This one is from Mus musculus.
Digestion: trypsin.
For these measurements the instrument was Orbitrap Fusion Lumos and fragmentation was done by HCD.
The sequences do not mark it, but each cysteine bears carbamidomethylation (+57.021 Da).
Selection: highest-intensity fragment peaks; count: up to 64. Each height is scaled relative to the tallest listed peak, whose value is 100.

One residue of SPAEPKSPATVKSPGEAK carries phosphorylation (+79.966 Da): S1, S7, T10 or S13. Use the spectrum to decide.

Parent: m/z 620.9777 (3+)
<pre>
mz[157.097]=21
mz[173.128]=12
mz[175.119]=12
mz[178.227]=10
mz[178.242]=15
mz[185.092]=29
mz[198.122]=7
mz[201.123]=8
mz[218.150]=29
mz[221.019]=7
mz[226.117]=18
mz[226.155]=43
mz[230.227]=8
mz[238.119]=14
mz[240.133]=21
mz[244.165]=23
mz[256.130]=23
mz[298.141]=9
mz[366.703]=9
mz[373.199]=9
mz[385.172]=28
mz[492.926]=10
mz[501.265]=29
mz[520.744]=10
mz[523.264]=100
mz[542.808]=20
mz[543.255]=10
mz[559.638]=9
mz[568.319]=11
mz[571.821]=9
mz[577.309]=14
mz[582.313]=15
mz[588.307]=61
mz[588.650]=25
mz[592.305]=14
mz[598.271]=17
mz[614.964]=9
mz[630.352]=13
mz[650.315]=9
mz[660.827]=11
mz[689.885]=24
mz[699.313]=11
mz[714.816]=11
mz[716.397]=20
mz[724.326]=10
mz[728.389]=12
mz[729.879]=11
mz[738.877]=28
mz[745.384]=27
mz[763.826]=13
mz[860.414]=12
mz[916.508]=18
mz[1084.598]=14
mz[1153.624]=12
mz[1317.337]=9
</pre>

Placement on S7 fits y11^2+ at 542.808, y9 at 916.508 and y11 at 1084.598; placement on T10 does not. b2 at 185.092, b4 at 385.172 and y14^2+ at 738.877 can be explained by S7 but not by S1. When tested against y11^2+ at 542.808, y7 at 716.397 and y9 at 916.508, the placement at S7 holds and the placement at S13 does not. It sits on S7: SPAEPKS(+79.97)PATVKSPGEAK.

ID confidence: high, 99%
Assigned peaks:
m/z 218.150: y2
m/z 501.265: y5
m/z 588.307: y6
m/z 716.397: y7
m/z 916.508: y9
m/z 1084.598: y11
m/z 542.808: y11^2+
m/z 738.877: y14^2+
m/z 185.092: b2
m/z 256.130: b3
m/z 385.172: b4
m/z 201.123: y2-17
m/z 1153.624: y12-98
m/z 577.309: y12-98^2+
m/z 689.885: y14-98^2+
m/z 729.879: y14-18^2+
m/z 238.119: b3-18
m/z 592.305: b6-18
m/z 157.097: a2
m/z 614.964: parent-18^3+
m/z 226.155: PK internal
m/z 298.141: PAE internal